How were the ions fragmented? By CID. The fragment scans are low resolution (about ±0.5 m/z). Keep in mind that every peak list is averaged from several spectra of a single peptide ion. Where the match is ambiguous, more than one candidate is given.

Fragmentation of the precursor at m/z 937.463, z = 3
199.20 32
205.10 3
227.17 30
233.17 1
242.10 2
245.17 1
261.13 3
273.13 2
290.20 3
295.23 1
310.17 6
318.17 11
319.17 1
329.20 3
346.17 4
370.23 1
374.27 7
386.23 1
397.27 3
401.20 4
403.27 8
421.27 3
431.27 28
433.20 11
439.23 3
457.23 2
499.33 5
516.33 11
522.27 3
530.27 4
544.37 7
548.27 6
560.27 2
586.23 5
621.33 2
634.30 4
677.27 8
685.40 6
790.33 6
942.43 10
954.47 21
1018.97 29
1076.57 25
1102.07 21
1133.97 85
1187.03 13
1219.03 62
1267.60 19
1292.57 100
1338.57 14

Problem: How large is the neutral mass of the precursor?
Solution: The expression (m/z − 1.00728) × 3 evaluates to 2809.367 Da.

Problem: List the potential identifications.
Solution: LIFGIDDESLQQIAHGMGTVVM(+15.99)EYK (prob. 99%)

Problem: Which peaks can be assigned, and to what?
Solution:
1292.57 y23++
1133.97 y20++
1219.03 y22++
199.20 a2+
227.17 b2+
1018.97 y18++
431.27 b4+
1076.57 y19++
954.47 y17++ or b18-H2O++
1267.60 y11+
1338.57 y12+
1187.03 b22++
516.33 a5+
942.43 y8+
403.27 a4+
374.27 b3+
544.37 b5+
790.33 y14++
685.40 y5+
310.17 y2+
586.23 y4+
634.30 y11++
346.17 a3+
439.23 y3+
421.27 y3-H2O+

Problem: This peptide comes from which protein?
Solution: Immunity-related GTPase family M protein (Irgm, Q6AYC2), residues 311 to 335.